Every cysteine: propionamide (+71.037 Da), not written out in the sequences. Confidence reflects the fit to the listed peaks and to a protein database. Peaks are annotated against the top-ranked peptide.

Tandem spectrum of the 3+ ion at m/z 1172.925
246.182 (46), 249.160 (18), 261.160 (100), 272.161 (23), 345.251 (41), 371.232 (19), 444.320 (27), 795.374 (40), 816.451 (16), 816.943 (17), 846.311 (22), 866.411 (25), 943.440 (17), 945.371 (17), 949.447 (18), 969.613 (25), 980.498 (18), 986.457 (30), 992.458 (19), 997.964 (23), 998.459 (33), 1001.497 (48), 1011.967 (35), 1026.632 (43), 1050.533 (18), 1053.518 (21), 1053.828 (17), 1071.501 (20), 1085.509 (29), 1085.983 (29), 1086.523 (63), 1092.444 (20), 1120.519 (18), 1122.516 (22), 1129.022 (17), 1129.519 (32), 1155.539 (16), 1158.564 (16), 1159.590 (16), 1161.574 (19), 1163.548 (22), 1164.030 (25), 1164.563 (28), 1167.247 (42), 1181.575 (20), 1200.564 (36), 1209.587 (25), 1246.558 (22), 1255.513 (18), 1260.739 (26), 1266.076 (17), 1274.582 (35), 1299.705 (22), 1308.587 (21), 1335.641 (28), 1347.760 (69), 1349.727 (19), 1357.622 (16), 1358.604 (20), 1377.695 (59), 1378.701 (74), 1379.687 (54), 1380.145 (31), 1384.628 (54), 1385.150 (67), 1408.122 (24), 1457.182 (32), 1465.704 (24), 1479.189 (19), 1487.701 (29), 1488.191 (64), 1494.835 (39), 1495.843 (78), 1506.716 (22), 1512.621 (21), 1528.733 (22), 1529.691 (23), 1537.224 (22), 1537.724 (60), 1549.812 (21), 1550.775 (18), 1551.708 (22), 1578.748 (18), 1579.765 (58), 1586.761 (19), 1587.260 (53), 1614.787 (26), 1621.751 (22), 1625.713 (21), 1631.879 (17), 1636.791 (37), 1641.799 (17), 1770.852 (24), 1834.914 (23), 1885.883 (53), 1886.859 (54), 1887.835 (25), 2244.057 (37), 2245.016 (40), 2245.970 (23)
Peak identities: 246.182 y2, 345.251 y3, 444.320 y4, 969.613 y9, 1026.632 y10, 1260.739 y12, 1347.760 y13, 1494.835 y14, 1631.879 y15, 816.451 y15^2, 1465.704 y26^2, 1550.775 y28^2, 261.160 b2, 1200.564 b11, 1528.733 b14, 1641.799 b15, 1770.852 b16, 1885.883 b17, 1011.967 b18^2, 1085.509 b19^2, 1129.022 b20^2, 1274.582 b23^2, 1487.701 b27^2, 1537.224 b28^2, 1586.761 b29^2, 371.232 y7-H2O^2, 1457.182 y26-NH3^2, 1120.519 b20-NH3^2, 1163.548 b21-H2O^2, 1164.030 b21-NH3^2, 1266.076 b23-NH3^2, 1479.189 b27-NH3^2, 1167.247 p-NH3^3, 1129.519 b20^2 isotope, 1488.191 b27^2 isotope, 1537.724 b28^2 isotope, 1587.260 b29^2 isotope
Proposed peptide: LFVGGLNFNTDEQALEDHFSSFGPISEVVVVK and a sodium ion in place of a proton (+21.982 Da), position not fixed by the fragments [fairly high, 90%]
Source protein: RNA-binding protein 3 (RBM3, P98179)
Position in protein: 8-39
Taxon: Homo sapiens

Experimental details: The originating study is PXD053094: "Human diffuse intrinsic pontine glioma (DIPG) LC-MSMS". Sample: Homo sapiens. Sample details: material: anti-Flag immunoprecipitate from whole-cell lysate; extract: Flag affinity pull-down, SDS-PAGE gel bands. The sample was digested using trypsin. Instrument: Q Exactive HF; fragmentation: HCD.